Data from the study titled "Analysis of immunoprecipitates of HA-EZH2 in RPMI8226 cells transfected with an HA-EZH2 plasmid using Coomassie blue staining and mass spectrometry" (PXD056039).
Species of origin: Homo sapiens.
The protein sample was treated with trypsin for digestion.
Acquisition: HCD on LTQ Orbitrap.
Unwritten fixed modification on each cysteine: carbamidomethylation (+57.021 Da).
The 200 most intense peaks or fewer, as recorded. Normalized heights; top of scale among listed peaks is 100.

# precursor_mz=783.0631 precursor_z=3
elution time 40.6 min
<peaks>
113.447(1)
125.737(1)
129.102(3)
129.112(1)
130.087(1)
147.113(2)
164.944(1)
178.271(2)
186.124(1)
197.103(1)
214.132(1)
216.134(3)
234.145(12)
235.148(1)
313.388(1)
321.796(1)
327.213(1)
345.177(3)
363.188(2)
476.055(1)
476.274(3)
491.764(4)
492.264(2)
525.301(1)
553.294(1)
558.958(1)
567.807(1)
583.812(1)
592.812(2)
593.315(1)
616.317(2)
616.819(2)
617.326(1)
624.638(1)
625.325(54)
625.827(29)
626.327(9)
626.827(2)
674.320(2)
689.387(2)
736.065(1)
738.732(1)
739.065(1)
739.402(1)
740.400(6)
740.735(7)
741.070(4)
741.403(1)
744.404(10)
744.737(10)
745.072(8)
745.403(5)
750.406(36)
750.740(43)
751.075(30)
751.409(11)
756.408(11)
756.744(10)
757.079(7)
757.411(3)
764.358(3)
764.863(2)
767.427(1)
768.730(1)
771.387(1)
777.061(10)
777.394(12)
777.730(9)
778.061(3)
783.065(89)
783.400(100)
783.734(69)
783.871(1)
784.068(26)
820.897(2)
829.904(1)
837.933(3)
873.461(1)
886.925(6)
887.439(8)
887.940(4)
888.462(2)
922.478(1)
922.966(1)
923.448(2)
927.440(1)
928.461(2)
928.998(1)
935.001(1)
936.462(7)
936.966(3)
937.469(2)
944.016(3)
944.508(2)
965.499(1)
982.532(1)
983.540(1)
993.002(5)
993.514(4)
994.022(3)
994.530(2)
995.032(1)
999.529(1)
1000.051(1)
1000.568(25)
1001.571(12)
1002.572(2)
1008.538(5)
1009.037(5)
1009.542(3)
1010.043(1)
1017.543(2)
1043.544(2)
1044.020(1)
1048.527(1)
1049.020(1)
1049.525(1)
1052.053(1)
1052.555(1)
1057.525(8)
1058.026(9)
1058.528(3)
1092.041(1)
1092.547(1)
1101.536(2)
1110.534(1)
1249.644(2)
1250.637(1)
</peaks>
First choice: GRLPNNSSRPST[+79.9663]PTINVLESK
Confidence in the match: 0.80
Next best: GRLPNNSSRPS[+79.9663]TPTINVLESK (0.15)
The site of the modification is ambiguous.
Protein match: Histone-lysine N-methyltransferase EZH2 (EZH2, Q15910); Protein's organism: Homo sapiens; Observed mass: 2346.167 Da
Assigned peaks under the best match:
y1 147.113
y2 234.145
y3 363.188
y4 476.274
y6 689.387
y9 1000.568
b2 214.132
b3 327.213
b9 982.532
b9(2+) 491.764
b11(2+) 583.812
b12(2+) 674.320
b15(2+) 829.904
b16(2+) 886.925
b17(2+) 936.462
b18(2+) 993.002
b19(2+) 1057.525
y1-H2O 129.102
y1-NH3 130.087
y2-H2O 216.134
y3-H2O 345.177
y9-NH3 983.540
b2-NH3 197.103
b9-NH3 965.499
b12-H3PO4 1249.644
b12-H3PO4(2+) 625.325
b14-H2O(2+) 764.358
b15-H2O(2+) 820.897
b16-H3PO4(2+) 837.933
b18-H3PO4(2+) 944.016
b19-H3PO4(2+) 1008.538
b19-H2O(2+) 1048.527
b20-H3PO4(2+) 1052.053
b20-H2O(2+) 1092.041
parent-H3PO4(3+) 750.406
parent-H2O(3+) 777.061
parent(3+) 783.065
int(PTINV) 525.301
Imm-R 129.112
y2 M+1 235.148
b9(2+) M+1 492.264
b12-H3PO4(2+) M+1 625.827
b12-H3PO4(2+) M+2 626.327
b12-H3PO4(2+) M+3 626.827
parent-H3PO4(3+) M+1 750.740
parent-H3PO4(3+) M+2 751.075
parent-H3PO4(3+) M+3 751.409
b14-H2O(2+) M+1 764.863
parent-H2O(3+) M+1 777.394
parent-H2O(3+) M+2 777.730
parent-H2O(3+) M+3 778.061
parent(3+) M+1 783.400
parent(3+) M+2 783.734
parent(3+) M+3 784.068
b17(2+) M+1 936.966
b17(2+) M+2 937.469
y9 M+1 1001.571
y9 M+2 1002.572
b19-H3PO4(2+) M+1 1009.037
b19-H3PO4(2+) M+2 1009.542
b19-H3PO4(2+) M+3 1010.043
b19-H2O(2+) M+1 1049.020
b19-H2O(2+) M+2 1049.525
b20-H3PO4(2+) M+1 1052.555
b19(2+) M+1 1058.026
b19(2+) M+2 1058.528
b20-H2O(2+) M+1 1092.547
b12-H3PO4 M+1 1250.637